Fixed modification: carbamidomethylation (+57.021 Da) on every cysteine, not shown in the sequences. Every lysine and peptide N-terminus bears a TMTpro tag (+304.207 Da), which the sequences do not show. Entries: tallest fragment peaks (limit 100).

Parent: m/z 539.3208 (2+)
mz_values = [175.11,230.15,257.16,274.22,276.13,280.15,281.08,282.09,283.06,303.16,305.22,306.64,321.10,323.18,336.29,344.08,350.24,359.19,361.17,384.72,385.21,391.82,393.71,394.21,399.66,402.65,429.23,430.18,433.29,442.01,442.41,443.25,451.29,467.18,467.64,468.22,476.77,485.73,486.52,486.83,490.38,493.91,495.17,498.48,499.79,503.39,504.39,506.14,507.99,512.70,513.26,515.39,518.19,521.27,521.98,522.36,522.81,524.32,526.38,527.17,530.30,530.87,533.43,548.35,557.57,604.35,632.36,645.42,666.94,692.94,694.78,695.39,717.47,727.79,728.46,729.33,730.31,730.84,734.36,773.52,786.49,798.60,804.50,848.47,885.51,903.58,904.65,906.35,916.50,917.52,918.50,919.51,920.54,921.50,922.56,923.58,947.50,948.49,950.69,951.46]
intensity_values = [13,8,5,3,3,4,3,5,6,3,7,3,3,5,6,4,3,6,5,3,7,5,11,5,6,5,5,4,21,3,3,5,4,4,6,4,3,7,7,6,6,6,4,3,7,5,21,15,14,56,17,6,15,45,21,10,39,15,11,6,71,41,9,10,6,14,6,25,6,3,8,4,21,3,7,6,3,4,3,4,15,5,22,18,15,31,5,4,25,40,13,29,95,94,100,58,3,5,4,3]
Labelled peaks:
y1	175.11
y2	274.22
y3	361.17
y6	645.42
b1	433.29
b2	490.38
b3	604.35
b4	717.47
b5	804.50
b6	903.58
y2-NH3	257.16
b5-H2O	786.49
b6-H2O	885.51
parent-H2O++	530.30
b6 13C	904.65
Peptide matches:
1) QGNLSVR: 99%
Molecular formula: C39[13C]7H81N13[15N]2O14 | Calculated mass: 1076.6263 Da | Precursor error: +0.7 ppm | Protein match: Transferase (KY5_1644c, A0A291Q4Z4) | Protein positions: 137-143 | Species: Streptomyces formicae

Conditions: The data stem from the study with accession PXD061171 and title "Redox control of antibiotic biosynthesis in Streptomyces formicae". Material from Streptomyces formicae was analysed. Sample conditions: material: whole-cell biomass; medium: SFM agar; time: 5 days growth. Protease used: trypsin. Recorded with CID fragmentation (instrument: Orbitrap Eclipse). Fragment masses are of low resolution, good to about 0.5 m/z.